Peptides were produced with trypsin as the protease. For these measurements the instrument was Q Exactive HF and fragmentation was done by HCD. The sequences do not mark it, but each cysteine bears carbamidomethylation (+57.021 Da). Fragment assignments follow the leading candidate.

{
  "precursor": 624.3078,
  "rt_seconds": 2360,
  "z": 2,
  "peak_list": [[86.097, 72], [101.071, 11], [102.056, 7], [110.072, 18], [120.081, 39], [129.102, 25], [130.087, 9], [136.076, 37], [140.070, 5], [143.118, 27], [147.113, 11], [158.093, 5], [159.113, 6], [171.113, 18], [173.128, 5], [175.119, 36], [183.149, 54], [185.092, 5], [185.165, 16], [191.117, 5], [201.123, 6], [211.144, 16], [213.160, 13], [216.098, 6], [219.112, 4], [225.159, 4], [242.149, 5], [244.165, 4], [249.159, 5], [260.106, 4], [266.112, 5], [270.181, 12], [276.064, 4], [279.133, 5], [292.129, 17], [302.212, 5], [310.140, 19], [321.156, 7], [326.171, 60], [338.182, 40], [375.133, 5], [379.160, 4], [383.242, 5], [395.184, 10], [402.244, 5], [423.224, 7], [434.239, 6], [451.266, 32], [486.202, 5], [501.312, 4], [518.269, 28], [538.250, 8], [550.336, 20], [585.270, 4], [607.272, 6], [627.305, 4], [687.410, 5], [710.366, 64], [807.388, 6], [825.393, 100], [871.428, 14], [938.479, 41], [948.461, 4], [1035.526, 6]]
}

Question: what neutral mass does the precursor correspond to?
1246.601 Da = 2 × (m/z − 1.00728).

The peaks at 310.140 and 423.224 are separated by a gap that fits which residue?
Peak-to-peak difference 113.084; matches leucine or isoleucine (L/I), residue mass 113.084.

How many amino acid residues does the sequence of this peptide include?
Residue count: 10.

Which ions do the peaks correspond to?
- 175.119: y1+ +R
- 338.182: y2+ +Y
- 451.266: y3+ +L
- 550.336: y4+ +V
- 710.366: y5+ +C
- 825.393: y6+ +D
- 938.479: y7+ +L
- 1035.526: y8+ +P
- 518.269: y8++
- 310.140: b3+ +(-17.03)-QTP
- 423.224: b4+ +L
- 538.250: b5+ +D
- 158.093: y1-NH3+
- 321.156: y2-NH3+
- 434.239: y3-NH3+
- 807.388: y6-H2O+
- 292.129: b3-H2O+
- 185.092: a2+
- 183.149: internal PL-CO
- 185.165: internal VL-CO
- 211.144: internal PL
- 213.160: internal VL
- 260.106: internal CV
- 276.064: internal DC
- 326.171: internal PLD
- 375.133: internal DCV
- 486.202: internal PLDC
- 585.270: internal PLDCV
- 86.097: Imm-L/I
- 101.071: Imm-Q
- 136.076: Imm-Y

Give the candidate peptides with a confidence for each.
(-17.03)-QTPLDCVLYR
Confidence: 99%
Alternatives: -

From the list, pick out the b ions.
b3, b4 and b5.

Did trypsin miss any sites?
No, none.

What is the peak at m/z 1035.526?
m/z 1035.526 = y8+; the last 8 residues (PLDCVLYR), charge 1+.

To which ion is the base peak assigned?
Assignment for m/z 825.393: y6+, i.e. the last 6 residues (DCVLYR), charge 1+.